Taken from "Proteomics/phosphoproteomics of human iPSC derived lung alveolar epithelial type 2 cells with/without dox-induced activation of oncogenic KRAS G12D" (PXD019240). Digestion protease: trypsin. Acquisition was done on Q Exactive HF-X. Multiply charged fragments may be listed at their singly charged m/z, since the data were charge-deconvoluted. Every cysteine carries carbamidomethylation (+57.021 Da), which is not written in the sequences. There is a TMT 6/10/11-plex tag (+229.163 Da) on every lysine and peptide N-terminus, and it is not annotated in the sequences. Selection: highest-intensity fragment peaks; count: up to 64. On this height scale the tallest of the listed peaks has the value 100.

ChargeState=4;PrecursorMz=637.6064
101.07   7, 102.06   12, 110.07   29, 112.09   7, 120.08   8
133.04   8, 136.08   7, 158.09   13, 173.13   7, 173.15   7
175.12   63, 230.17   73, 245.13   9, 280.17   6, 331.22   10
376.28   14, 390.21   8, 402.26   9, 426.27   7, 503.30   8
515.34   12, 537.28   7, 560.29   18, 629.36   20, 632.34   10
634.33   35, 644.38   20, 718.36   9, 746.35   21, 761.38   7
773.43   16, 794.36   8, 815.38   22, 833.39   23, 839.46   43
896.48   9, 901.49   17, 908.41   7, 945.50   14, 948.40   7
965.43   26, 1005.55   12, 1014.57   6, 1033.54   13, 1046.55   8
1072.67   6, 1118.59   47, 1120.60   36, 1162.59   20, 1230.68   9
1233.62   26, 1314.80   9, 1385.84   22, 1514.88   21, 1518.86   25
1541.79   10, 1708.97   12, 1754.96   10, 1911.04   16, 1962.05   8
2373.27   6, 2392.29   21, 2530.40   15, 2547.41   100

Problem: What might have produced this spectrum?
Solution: {"RGPPSDGHEALEKEVQALR": "confident"}

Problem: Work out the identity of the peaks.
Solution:
- y1 +R, 175.12
- y7, 1072.67
- y9 +LE, 1314.80
- y10 +A, 1385.84
- y11 +E, 1514.88
- y13 +GH, 1708.97
- b6, 839.46
- b7 +G, 896.48
- b8 +H, 1033.54
- b9 +E, 1162.59
- b10 +A, 1233.62
- b14, 1962.05
- y1-17, 158.09
- b2-17, 426.27
- a8, 1005.55
- parent, 2547.41
- Imm-Q, 101.07
- Imm-E, 102.06
- Imm-H, 110.07
- Imm-R-17, 112.09
- whole tag, 230.17

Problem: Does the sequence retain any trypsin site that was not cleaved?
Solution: Yes; the enzyme missed 2, after R1 and K13.

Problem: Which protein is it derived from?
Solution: TRIO and F-actin-binding protein (TRIOBP, Q9H2D6), residues 2058 to 2076.

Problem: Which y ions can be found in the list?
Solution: y1, y7, y9, y10, y11 and y13.